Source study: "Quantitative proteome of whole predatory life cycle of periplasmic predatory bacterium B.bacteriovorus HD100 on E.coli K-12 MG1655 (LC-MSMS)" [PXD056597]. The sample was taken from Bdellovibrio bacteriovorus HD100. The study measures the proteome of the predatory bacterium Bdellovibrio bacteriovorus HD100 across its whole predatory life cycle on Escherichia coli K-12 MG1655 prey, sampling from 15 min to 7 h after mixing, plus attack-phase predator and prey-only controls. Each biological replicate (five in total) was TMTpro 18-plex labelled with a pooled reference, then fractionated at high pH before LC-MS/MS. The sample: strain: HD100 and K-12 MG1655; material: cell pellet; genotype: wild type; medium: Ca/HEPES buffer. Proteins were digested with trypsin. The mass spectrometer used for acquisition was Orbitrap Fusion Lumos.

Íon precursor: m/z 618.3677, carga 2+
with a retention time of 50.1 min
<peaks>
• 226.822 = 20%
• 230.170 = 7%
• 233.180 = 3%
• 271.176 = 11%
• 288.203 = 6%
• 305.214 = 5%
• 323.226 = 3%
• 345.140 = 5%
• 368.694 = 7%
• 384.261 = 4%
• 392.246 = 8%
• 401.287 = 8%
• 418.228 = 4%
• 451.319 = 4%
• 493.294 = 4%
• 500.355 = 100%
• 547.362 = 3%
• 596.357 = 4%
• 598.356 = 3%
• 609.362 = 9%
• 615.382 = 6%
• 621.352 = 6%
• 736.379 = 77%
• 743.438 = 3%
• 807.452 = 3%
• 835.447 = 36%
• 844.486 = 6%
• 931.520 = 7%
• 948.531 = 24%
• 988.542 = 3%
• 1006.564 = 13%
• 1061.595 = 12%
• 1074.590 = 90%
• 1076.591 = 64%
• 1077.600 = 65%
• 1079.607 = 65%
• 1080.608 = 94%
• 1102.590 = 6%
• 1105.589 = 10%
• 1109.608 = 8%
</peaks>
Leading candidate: (tmtpro)-STQDVLIR
Posterior probability: 0.99
Mods: a TMTpro tag on the N-terminus
Calculated mass: 1234.7206 Da
Error: +0.2 ppm
Intensity explained: 40%
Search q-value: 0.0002
Species: Bdellovibrio bacteriovorus
Neutral mass: 1234.721 Da
Order taken from the database: I7-R8
Peak identities: 271.176 is y2-NH3; 288.203 is y2; 305.214 is whole tag; 345.140 is int. TQD; 384.261 is y3-NH3; 392.246 is b1; 401.287 is y3; 493.294 is b2; 500.355 is y4; 598.356 is y5-NH3; 609.362 is prec-H2O++; 615.382 is y5; 621.352 is b3; 736.379 is b4; 743.438 is y6; 807.452 is a5; 835.447 is b5; 844.486 is y7; 948.531 is b6